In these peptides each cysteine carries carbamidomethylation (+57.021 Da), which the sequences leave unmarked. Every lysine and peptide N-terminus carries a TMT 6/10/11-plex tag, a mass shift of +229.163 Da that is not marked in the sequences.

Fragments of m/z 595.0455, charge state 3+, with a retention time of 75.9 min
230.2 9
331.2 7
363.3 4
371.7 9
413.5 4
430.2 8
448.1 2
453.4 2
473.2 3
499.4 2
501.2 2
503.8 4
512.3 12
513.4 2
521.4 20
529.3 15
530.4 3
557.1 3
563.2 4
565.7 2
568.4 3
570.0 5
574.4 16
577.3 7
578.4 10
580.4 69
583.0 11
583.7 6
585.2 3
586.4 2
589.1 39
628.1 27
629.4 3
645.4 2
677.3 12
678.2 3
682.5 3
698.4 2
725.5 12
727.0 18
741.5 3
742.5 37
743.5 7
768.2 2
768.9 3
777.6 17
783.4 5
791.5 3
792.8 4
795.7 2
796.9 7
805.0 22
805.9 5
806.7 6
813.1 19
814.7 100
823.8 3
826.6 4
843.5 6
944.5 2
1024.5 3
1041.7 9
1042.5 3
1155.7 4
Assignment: TVVVNPTTPLKR, 99%
Error: +0.8 ppm; Intensity explained: 41%; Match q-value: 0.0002; Source protein: Narbonolide/10-deoxymethynolide synthase PikA1 (PAPYR_8948, A0ABQ8U9J5); Position in protein: 7755-7766; Precursor neutral mass: 1782.115 Da; Stretches of unproven order: N5-P6, T8-P9, L10-K11
Ions assigned:
645.4  y3
843.5  y5
944.5  y6
1155.7  y8
578.4  y8(2+)
628.1  y9(2+)
677.3  y10(2+)
727.0  y11(2+)
331.2  b1
430.2  b2
529.3  b3
805.0  b11(2+)
371.7  y4(2+) or b5(2+)
521.4  y7(2+) or b8(2+)
725.5  y4-NH3 or b5-NH3
742.5  y4 or b5
1041.7  y7 or b8
589.1  precursor-H2O(3+)
530.4  b3 13C

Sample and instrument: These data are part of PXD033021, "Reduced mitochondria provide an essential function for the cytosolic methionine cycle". The sample analysed here came from Paratrimastix pyriformis. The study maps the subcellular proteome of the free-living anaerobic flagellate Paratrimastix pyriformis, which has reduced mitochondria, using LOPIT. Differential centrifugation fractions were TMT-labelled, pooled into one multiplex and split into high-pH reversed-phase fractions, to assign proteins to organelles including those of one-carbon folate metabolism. Sample conditions: material: cells; tmt channels: differential centrifugation subcellular fractions (LOPIT). Protease for the digest: trypsin. Instrument used: Orbitrap Fusion. Fragmentation used: CID. Low-resolution MS/MS; allow 0.5 m/z on fragment masses.